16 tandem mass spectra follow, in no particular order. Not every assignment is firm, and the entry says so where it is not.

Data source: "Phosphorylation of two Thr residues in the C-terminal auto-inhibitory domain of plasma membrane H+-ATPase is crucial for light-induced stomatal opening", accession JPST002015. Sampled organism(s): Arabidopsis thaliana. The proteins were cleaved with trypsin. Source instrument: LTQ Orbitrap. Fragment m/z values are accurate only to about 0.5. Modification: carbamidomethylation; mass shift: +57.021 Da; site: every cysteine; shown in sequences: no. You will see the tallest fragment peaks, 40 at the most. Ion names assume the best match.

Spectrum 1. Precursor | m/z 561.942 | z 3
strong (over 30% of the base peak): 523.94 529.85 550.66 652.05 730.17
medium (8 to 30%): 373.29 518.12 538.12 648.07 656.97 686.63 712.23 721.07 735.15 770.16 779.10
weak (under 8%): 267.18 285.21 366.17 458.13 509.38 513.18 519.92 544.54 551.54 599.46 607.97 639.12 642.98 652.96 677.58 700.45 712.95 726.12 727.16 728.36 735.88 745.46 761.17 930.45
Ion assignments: no assignments
Peptide matches: no peptide assigned

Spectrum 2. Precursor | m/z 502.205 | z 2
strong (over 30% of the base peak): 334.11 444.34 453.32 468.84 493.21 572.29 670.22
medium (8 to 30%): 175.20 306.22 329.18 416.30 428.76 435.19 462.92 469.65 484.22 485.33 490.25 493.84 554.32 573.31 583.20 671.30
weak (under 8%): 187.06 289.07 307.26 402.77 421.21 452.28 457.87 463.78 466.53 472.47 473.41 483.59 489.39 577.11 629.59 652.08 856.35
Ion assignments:
175.20	y1
306.22	a2
329.18	y3
334.11	b2
416.30	y4
421.21	b3
428.76	y7++
453.32	precursor-H3PO4++
485.33	y5-H3PO4
490.25	b4-H3PO4
493.21	precursor-H2O++
572.29	y6-H3PO4
573.31	y6-H3PO4 isotope
577.11	b5-H3PO4
583.20	y5
670.22	y6
671.30	y6 isotope
856.35	y7
Peptide matches:
1. FWSS(ph)SPGR (confidence 75%)
2. FWSSS(ph)PGR (confidence 20%)
The peaks do not settle the modification site.

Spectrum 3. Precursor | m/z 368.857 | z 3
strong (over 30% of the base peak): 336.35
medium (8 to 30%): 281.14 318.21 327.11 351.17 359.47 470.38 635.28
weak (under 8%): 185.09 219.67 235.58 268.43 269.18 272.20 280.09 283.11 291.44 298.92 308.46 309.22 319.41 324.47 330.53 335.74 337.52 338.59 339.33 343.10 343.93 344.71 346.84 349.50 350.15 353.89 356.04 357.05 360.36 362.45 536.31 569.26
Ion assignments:
219.67	y4-H3PO4++
318.21	y5++
336.35	precursor-H3PO4+++
351.17	y3-H2O
470.38	b4
536.31	y4
635.28	y5
Peptide matches:
1. RDVVVS(ph)PPR (confidence 50%)

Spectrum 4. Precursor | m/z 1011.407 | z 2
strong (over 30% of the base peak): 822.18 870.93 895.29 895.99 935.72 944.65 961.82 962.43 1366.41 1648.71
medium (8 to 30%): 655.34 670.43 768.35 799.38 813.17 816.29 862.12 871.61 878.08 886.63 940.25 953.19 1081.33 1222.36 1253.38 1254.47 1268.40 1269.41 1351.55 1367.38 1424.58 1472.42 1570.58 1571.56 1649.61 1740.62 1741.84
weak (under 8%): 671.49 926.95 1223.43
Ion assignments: no assignments
Peptide matches: not identified

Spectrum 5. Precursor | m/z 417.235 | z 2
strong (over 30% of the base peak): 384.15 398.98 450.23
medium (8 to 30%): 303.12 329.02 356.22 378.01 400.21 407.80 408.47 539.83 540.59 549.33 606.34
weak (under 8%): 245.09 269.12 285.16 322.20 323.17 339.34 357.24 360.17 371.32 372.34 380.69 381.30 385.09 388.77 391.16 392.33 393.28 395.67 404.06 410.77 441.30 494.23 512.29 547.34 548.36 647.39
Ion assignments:
285.16	b4
322.20	y2
356.22	a5
384.15	b5
385.09	b5 isotope
388.77	y8++
393.28	y3
408.47	precursor-H2O++
441.30	b6
450.23	y4
494.23	b7-H2O
512.29	b7
549.33	y5
606.34	y6
Peptide matches:
1. GGLGVGAFR (confidence 98%)

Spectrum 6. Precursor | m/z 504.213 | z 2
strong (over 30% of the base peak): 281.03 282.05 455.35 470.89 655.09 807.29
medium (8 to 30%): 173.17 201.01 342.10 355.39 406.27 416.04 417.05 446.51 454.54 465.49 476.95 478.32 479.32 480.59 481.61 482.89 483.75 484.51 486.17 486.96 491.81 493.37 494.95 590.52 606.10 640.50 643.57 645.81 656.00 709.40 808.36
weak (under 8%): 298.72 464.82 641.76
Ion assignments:
173.17	a2
201.01	b2
355.39	y7-H3PO4++
406.27	y4
455.35	precursor-H3PO4++
493.37	y5
640.50	y6
709.40	y7-H3PO4
807.29	y7
808.36	y7 isotope
Peptide matches:
1. SIS(ph)FSSSGR (confidence 80%)

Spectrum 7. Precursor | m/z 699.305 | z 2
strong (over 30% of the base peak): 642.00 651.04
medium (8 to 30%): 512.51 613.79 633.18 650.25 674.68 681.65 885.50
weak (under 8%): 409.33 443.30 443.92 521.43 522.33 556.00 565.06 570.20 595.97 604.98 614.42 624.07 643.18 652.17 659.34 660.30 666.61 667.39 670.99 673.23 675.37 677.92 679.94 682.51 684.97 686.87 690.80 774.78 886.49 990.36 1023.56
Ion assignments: no assignments
Peptide matches: no peptide assigned

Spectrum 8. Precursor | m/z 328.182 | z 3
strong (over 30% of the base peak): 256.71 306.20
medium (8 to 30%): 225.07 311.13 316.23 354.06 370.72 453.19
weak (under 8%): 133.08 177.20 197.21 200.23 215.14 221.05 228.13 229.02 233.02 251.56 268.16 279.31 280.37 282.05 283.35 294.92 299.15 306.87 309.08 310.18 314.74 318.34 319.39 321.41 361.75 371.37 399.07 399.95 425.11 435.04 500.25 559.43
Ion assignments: no assignments
Peptide matches: unidentified

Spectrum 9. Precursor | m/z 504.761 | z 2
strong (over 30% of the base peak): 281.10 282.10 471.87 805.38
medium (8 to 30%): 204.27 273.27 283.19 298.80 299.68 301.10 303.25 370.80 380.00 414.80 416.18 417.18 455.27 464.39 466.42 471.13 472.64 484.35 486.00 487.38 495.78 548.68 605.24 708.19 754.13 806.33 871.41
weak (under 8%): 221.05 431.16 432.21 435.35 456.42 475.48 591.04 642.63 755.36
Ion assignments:
204.27	y2
273.27	a2 or y5++
301.10	b2
432.21	y4
464.39	b3
495.78	precursor-H2O++
708.19	y6
805.38	b6
806.33	b6 isotope
871.41	y7
Peptide matches:
1. HYYLLDGK (confidence 85%)

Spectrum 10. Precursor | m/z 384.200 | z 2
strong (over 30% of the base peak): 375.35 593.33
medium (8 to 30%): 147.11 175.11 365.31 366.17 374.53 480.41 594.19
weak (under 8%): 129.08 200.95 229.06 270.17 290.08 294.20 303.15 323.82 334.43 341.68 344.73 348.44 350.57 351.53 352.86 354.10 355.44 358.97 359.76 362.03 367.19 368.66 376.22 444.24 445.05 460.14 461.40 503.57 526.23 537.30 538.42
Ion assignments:
147.11	y1 or a2
175.11	b2
270.17	b3-H2O
294.20	y2
365.31	y3
375.35	precursor-H2O++
480.41	y4
593.33	y5
594.19	y5 isotope
Peptide matches:
1. SSLDAFK (confidence 85%)

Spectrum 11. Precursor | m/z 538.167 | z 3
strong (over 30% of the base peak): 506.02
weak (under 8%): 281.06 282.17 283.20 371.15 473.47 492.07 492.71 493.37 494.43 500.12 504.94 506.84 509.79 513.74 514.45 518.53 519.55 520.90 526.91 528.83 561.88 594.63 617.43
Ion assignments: no assignments
Peptide matches: not identified

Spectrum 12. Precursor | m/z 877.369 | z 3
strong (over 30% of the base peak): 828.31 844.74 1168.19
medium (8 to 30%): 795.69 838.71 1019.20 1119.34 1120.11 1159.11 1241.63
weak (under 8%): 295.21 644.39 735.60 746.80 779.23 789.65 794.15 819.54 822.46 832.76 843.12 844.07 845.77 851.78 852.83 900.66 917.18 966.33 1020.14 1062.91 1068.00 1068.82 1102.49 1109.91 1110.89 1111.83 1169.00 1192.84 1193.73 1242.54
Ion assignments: no assignments
Peptide matches: no confident match

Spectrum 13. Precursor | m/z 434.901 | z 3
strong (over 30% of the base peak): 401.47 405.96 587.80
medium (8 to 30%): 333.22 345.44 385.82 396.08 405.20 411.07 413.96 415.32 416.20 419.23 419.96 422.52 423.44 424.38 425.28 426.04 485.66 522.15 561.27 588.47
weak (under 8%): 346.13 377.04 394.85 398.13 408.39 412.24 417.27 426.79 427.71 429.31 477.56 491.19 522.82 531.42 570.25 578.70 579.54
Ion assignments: no assignments
Peptide matches: no confident match

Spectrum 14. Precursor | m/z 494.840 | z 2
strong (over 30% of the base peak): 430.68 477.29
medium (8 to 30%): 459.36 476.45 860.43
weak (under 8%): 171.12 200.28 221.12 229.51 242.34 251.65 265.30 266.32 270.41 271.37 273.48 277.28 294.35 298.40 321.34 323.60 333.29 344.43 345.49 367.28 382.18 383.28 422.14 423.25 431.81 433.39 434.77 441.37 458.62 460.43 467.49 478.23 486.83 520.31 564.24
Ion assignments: no assignments
Peptide matches: none found

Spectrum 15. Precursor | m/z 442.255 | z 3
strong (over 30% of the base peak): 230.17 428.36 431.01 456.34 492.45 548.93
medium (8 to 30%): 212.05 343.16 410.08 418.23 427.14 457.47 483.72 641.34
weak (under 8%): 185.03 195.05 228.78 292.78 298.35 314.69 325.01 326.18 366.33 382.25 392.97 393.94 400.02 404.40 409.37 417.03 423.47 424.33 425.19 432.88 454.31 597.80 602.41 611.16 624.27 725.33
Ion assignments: no assignments
Peptide matches: no confident match

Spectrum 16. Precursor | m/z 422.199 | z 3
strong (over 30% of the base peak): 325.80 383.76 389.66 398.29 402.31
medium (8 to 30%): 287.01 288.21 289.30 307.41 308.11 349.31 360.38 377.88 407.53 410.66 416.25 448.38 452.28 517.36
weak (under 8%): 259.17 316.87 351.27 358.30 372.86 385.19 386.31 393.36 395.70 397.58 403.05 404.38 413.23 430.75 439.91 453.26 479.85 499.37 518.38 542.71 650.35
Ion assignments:
259.17	b4-H3PO4++
289.30	y3
308.11	b5-H3PO4++ or b4++
325.80	y6++
358.30	b6-H3PO4++
360.38	y7-H3PO4++
389.66	precursor-H3PO4+++
398.29	b6-H2O++
407.53	b6++
416.25	precursor-H2O+++
439.91	b7-H3PO4++
448.38	b3
452.28	y4
453.26	y4 isotope
517.36	b8++ or b4-H3PO4
650.35	y6
Peptide matches:
1. YRKS(ph)PTYGGR (confidence 80%)